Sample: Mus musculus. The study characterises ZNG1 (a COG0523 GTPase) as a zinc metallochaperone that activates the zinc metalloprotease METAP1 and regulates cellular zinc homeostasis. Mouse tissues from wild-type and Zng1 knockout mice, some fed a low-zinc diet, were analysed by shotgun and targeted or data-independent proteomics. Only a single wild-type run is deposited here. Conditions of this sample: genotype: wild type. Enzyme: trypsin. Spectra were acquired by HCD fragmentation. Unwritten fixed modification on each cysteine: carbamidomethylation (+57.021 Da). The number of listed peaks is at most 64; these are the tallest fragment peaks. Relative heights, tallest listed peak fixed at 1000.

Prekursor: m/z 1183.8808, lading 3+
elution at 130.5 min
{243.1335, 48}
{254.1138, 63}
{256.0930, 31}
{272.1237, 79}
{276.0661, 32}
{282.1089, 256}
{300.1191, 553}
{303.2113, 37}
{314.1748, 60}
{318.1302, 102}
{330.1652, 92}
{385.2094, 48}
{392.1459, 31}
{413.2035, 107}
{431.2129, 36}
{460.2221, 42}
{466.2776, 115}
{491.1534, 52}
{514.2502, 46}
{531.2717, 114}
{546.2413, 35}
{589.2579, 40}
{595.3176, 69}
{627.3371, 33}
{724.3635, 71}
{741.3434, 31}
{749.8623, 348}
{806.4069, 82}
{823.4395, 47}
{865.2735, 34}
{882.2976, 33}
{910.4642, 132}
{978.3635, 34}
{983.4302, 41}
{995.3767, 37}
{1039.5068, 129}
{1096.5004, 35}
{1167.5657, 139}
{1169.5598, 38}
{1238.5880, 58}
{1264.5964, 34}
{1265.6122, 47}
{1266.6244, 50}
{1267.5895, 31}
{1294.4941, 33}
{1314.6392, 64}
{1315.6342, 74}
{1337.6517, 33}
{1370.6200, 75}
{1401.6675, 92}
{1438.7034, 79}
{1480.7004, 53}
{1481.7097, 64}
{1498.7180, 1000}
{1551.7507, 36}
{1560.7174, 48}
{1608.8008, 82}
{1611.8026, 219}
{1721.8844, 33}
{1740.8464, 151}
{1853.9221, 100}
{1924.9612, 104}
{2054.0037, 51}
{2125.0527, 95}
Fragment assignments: 303.21 y2 +RK, 466.28 y3 +Y, 595.32 y4 +E, 724.36 y5 +E, 823.44 y6 +V, 910.46 y7 +S, 1039.51 y8 +E, 1167.57 y9 +Q, 1314.64 y10 +F, 1401.67 y11 +S, 1498.72 y12 +P, 749.86 y12²⁺, 1611.80 y13 +L, 806.41 y13²⁺, 1740.85 y14 +E, 1853.92 y15 +L, 1924.96 y16 +A, 2054.00 y17 +E, 2125.05 y18 +A, 318.13 b3 +DTT, 431.21 b4 +L, 546.24 b5 +D, 1480.70 y12-H2O, 741.34 y12-NH3²⁺, 300.12 b3-H2O, 413.20 b4-H2O, 1294.49 b11-H2O, 243.13 int(LE), 254.11 int(AEA-H2O), 272.12 int(AEA), 276.07 int(DC), 330.17 int(TLD), 385.21 int(IAEA), 392.15 int(DEF), 460.22 int(PSFQ), 491.15 int(DCNT), 589.26 int(PSFQE), 1315.63 y10 isotope, 1481.71 y12-H2O isotope
Shortlist:
1) DTTLDCNTDEFIAEALELPSFQESVEEYRK | 99%
Modifications: only the fixed ones
Chemical formula: C153H233N37O58S
Calculated mass: 3548.6141 Da
Mass error: +1.8 ppm
Explained intensity: 77%
Bond coverage: 20 of 29
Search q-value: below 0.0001
Observed mass: 3548.621 Da
Order not fixed by the main ion series: D1-T3, C6-I12, R29-K30